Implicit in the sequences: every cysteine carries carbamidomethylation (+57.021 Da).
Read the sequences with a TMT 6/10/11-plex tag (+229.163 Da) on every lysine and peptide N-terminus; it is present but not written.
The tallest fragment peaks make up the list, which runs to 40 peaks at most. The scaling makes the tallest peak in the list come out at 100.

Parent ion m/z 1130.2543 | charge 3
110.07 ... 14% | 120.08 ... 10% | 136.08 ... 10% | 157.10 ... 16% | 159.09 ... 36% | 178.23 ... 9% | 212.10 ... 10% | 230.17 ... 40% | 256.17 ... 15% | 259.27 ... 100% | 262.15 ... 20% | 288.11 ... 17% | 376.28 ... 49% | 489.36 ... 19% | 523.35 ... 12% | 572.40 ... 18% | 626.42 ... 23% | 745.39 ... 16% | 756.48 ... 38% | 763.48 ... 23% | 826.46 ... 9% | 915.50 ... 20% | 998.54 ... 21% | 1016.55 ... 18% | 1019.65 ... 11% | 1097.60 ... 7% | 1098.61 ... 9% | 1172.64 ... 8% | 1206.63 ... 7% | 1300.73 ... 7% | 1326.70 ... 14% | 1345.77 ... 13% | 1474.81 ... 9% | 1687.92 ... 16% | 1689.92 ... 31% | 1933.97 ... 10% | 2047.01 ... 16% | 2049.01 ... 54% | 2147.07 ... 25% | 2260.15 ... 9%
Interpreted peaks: 376.28 y1+, 523.35 y2+, 745.39 b5+, 915.50 b7+, 1016.55 b8+, 1172.64 b10+, 826.46 b6-H2O+, 998.54 b8-H2O+, 1097.60 b9-H2O+, 120.08 Imm-F, 136.08 Imm-Y, 230.17 whole tag, 1098.61 b9-H2O+ isotope
Call: VEEGTVATVGQTIITFDAPGYEDLQ[+0.9840]FK via the M+1 peak
ID confidence: possible, 55%
Alternative assignments: VEEGTVATVGQ[+0.9840]TIITFDAPGYEDLQ[+0.9840]FK - unlikely, 25%

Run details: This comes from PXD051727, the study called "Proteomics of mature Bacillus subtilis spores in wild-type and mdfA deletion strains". The sample was obtained from Bacillus subtilis PY79. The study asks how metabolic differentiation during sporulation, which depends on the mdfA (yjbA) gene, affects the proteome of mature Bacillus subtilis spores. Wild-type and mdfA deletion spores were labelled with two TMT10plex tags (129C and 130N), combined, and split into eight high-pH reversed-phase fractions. Conditions of this sample: strain: PY79; material: mature spores; extract: high pH reversed-phase peptide fraction; fraction: 4. The sample was digested using trypsin. Data were collected on Orbitrap Fusion.